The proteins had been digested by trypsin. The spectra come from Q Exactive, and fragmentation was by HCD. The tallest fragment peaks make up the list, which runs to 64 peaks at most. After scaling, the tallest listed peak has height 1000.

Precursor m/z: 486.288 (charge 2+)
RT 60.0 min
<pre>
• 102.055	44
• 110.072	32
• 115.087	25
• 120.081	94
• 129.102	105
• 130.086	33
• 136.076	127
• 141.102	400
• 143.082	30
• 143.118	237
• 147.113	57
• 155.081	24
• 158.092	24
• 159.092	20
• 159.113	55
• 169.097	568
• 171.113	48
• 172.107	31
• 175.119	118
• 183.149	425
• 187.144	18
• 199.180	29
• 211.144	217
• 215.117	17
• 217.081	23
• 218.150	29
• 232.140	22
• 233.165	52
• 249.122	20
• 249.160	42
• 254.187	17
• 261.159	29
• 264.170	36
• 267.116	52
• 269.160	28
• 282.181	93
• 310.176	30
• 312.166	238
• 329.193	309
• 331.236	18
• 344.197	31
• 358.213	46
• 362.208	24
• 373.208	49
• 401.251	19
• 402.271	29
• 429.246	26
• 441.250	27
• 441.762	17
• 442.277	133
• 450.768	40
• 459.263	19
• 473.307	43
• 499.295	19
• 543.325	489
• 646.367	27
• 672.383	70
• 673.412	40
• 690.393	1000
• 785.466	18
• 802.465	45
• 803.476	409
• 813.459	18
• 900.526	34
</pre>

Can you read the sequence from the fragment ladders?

From precursor m/z 486.288 and charge 2+, the neutral mass comes to 970.561 Da.

y-ion series, C-terminus onward, starting at 19.018 (water plus a proton):
y1 175.119: +156.101 = R
y2 232.140: +57.021 = G
y3 329.193: +97.053 = P
y4 442.277: +113.084 = L/I
y5 543.325: +101.048 = T
y6 690.393: +147.068 = F
y7 803.476: +113.083 = L/I
y8 900.526: +97.050 = P
Final y -> MH+: 71.04 = A

b ladder (N-terminus first), start = proton (1.007):
b2 169.097: +168.090 = a gap consistent with A + P
b3 282.181: +113.084 = L/I
b4 429.246: +147.065 = F

matched_peptide = APIFTIPGR; calculated_mass = 970.560 Da. The masses do not tell L from I, so that choice is not read from the ladders.

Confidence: very high
Peak annotations:
y6	690.393
b2	169.097
y5	543.325
internal PI-CO	183.149
y7	803.476
a2	141.102
y3	329.193
y3-NH3	312.166
internal PI	211.144
y4	442.277
y1	175.119
imm(F)	120.081
b3	282.181
y6-H2O	672.383
internal IF-CO	233.165
internal PIF	358.213
y8++	450.768
b3-H2O	264.170
y8	900.526
internal IFT-H2O	344.197
internal IF	261.159
b4	429.246
y1-NH3	158.092
internal PG	155.081
internal IFT	362.208
y2	232.140
internal FT	249.122
internal PIFT	459.263
a4	401.251
y7-H2O	785.466
a3	254.187
y2-NH3	215.117
y8-H2O++	441.762